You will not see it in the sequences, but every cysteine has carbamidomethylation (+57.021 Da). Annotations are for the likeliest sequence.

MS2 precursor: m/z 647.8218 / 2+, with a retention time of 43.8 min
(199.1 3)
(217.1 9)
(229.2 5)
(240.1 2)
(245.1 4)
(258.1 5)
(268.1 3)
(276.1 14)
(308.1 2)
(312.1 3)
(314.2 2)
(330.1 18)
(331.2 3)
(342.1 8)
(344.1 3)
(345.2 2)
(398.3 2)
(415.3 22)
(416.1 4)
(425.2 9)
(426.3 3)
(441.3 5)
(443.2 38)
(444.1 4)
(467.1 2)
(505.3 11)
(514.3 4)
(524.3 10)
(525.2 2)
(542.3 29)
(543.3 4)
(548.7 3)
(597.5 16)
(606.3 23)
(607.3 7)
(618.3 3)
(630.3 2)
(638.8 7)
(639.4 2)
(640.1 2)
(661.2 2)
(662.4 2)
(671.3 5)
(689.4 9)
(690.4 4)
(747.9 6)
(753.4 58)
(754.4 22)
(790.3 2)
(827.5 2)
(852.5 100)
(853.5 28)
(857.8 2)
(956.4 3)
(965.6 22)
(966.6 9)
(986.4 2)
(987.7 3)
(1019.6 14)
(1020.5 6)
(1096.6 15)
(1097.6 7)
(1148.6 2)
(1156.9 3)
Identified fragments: b2 = 199.1; y2-H2O = 258.1; y2 = 276.1; b3-H2O = 312.1; b3 = 330.1; a4 = 415.3; b4-H2O = 425.2; b4-H2O M+1 = 426.3; b4 = 443.2; b4 M+1 = 444.1; y4 = 505.3; b5-H2O = 524.3; b5-H2O M+1 = 525.2; b5 = 542.3; b5 M+1 = 543.3; y10(2+) = 597.5; y5 = 606.3; y5 M+1 = 607.3; b6-H2O = 671.3; b6 = 689.4; b6 M+1 = 690.4; y6 = 753.4; y6 M+1 = 754.4; b7 = 790.3; y7 = 852.5; y7 M+1 = 853.5; y8 = 965.6; y8 M+1 = 966.6; b9 = 1019.6; b9 M+1 = 1020.5; y9 = 1096.6; y9 M+1 = 1097.6; b10 = 1148.6
Assignment: TPMIVFTNDEK
Certainty: confident
Molecular formula: C57H91N13O19S | Backbone bonds with an ion: 9 of 10 | Observed mass: 1293.629 Da | Order taken from the database: N8-D9

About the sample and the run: Taxon: Cutibacterium granulosum DSM 20700. Protein cleavage by trypsin. Measured on Orbitrap Fusion Lumos (CID). Expect fragment mass errors of up to 0.5 m/z.